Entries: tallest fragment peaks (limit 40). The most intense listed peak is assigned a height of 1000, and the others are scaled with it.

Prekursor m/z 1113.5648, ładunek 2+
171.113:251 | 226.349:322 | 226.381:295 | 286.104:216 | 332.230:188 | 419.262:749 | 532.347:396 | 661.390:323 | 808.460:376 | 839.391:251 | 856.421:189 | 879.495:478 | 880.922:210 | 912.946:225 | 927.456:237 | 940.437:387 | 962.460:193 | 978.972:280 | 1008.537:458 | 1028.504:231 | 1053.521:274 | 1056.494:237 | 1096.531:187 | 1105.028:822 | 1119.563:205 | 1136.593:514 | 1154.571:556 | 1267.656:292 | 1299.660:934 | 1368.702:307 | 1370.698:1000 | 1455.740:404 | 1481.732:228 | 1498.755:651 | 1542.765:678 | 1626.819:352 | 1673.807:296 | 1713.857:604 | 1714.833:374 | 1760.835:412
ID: GIVDQSQQAYQEAFEISK[Carbamidomethyl]K (low)
Fragment assignments: b2 (171.113), y2 (332.230), y3 (419.262), y4 (532.347), y5 (661.390), y6 (808.460), b8-NH3 (839.391), b8 (856.421), y7 (879.495), y15-NH3^2 (912.946), b9 (927.456), y16^2 (978.972), y8 (1008.537), y17^2 (1028.504), y9-NH3 (1119.563), y9 (1136.593), y10 (1299.660), y11 (1370.698), y12-NH3 (1481.732), y12 (1498.755), y13 (1626.819), y14 (1713.857)

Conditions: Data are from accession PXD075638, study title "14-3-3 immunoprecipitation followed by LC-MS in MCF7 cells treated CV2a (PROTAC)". Sampled organism(s): Homo sapiens. The study tests whether a molecular glue-based PROTAC (CV2a), linking a 14-3-3/ERα stabilizer to a VHL ligand, stabilizes the 14-3-3/ERα complex in cells. MCF7 cells were treated with vehicle (DMSO) or 10 µM CV2a for 6 or 24 h, and endogenous 14-3-3 was immunoprecipitated and its interactors were profiled by label-free LC-MS/MS. Experimental condition: strain: MCF7; material: cells; extract: pan-14-3-3 immunoprecipitation. The protein sample was treated with trypsin for digestion. For these measurements the instrument was Orbitrap Exploris 480 and fragmentation was done by HCD.